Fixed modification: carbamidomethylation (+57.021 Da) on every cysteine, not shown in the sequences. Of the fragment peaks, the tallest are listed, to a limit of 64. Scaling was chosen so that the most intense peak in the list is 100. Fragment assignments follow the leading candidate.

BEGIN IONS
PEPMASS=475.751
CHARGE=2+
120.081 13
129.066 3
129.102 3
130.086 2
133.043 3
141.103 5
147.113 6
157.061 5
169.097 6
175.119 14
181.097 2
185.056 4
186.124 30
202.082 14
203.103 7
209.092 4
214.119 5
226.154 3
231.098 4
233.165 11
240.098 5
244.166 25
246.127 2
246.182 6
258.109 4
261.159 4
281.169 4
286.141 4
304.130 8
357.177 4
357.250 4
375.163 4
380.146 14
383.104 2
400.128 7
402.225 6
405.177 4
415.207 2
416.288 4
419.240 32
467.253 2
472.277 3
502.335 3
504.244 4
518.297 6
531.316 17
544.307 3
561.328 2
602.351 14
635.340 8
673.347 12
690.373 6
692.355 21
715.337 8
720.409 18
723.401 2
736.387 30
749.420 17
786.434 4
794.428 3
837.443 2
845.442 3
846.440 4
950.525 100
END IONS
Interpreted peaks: 120.081 imm F; 129.102 y1-H2O; 130.086 y1-NH3; 147.113 y1; 185.056 b2-NH3; 202.082 b2; 246.182 y2; 416.288 y4; 531.316 y5; 602.351 y6; 749.420 y7; 846.440 y8-NH3
Suggested sequence: SNFADAVVK
Probability: 99%
Chemical formula: C42H67N11O14; Calculated mass: 949.4869 Da; Intensity explained: 18%; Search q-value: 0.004; Neutral mass: 949.487 Da; Order not fixed by the main ion series: S1-N2, A6-V7

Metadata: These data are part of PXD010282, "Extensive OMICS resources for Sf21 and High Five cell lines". The study covers Spodoptera frugiperda and Trichoplusia ni. Sample details: strain: High Five; material: cells; extract: tryptic peptides, high pH reversed-phase prefractionated; method: MaxQuant Andromeda peak list, HCD FTMS. The protease here was trypsin. Note that fragments of known charge are reported as if singly charged.